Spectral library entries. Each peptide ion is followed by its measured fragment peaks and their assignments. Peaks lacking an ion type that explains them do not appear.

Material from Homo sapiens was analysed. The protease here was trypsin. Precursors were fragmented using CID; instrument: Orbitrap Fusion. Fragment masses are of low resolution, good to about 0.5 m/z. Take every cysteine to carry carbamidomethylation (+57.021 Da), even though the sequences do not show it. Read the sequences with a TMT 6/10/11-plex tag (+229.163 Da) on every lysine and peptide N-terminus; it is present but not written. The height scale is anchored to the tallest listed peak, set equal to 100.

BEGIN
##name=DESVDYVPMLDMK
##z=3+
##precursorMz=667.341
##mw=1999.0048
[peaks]
1. m_z:376.24 rel_int:22 ann:y1
2. m_z:457.17 rel_int:17 ann:b2-NH3
3. m_z:458.26 rel_int:5 ann:b2-NH3+i
4. m_z:469.84 rel_int:22 ann:b6²⁺
5. m_z:482.32 rel_int:100 ann:y6²⁺
6. m_z:507.28 rel_int:10 ann:y2
7. m_z:519.15 rel_int:30 ann:b7²⁺
8. m_z:531.84 rel_int:7 ann:y7²⁺
9. m_z:567.77 rel_int:10 ann:b8²⁺
10. m_z:622.35 rel_int:24 ann:y3
11. m_z:623.41 rel_int:7 ann:y3+i
12. m_z:633.27 rel_int:11 ann:b9²⁺
13. m_z:660.47 rel_int:5 ann:b4
14. m_z:689.88 rel_int:32 ann:b10²⁺
15. m_z:735.31 rel_int:8 ann:y4
16. m_z:747.37 rel_int:11 ann:b11²⁺ or a5
17. m_z:763.92 rel_int:5 ann:y11²⁺
18. m_z:775.34 rel_int:9 ann:b5
19. m_z:776.16 rel_int:6 ann:b5+i
20. m_z:813.11 rel_int:26 ann:b12²⁺
21. m_z:938.42 rel_int:17 ann:b6
22. m_z:939.43 rel_int:6 ann:b6+i
23. m_z:963.54 rel_int:41 ann:y6
24. m_z:964.50 rel_int:12 ann:y6+i
25. m_z:1037.48 rel_int:67 ann:b7
26. m_z:1038.48 rel_int:23 ann:b7+i
END
Probability: 0.99